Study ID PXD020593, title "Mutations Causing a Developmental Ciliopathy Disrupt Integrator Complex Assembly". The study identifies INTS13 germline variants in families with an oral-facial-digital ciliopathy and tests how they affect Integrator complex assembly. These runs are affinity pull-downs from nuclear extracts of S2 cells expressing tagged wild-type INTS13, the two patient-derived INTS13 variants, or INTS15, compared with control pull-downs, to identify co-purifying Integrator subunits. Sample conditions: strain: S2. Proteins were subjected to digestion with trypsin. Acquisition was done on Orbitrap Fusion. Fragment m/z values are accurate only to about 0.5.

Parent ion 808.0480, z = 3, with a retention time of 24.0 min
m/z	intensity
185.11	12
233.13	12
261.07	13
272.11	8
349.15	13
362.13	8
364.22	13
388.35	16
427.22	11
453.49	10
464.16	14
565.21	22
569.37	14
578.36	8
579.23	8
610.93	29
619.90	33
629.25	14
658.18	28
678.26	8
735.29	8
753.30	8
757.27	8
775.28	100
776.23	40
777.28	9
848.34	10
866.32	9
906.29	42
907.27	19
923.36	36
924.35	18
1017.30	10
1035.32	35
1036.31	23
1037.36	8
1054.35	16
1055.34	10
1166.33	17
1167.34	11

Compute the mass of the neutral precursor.
From (m/z − 1.00728) × 3 we get 2421.122 Da.

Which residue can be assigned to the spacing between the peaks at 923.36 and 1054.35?
The separation is 130.99, consistent with methionine (M) at residue mass 131.04.

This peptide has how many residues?
Peptide length = 22 residues.

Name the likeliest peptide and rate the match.
ILHSQSSLGMTTMEMPLTDSDK
Probability: 0.99

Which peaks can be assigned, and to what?
349.15 y3, 464.16 y4, 565.21 y5, 678.26 y6, 775.28 y7, 388.35 y7^2+, 906.29 y8, 1035.32 y9, 1166.33 y10, 364.22 b3, 753.30 b7, 866.32 b8, 923.36 b9, 1054.35 b10, 578.36 b11^2+, 629.25 b12^2+, 757.27 y7-H2O, 1017.30 y9-H2O, 735.29 b7-H2O, 848.34 b8-H2O, 569.37 b11-H2O^2+, 619.90 b12-H2O^2+, 776.23 y7 iso1, 907.27 y8 iso1, 924.35 b9 iso1, 1036.31 y9 iso1, 1055.34 b10 iso1, 1167.34 y10 iso1

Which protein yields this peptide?
Integrator complex subunit 2 (IntS2, Q9VX31, Drosophila melanogaster), residues 1052 to 1073.

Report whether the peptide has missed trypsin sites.
Missed sites: 0.

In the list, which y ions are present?
y3, y4, y5, y6, y7, y8, y9 and y10.

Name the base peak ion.
For m/z 775.28, the assignment is y7: the last 7 residues (PLTDSDK), charge 1+.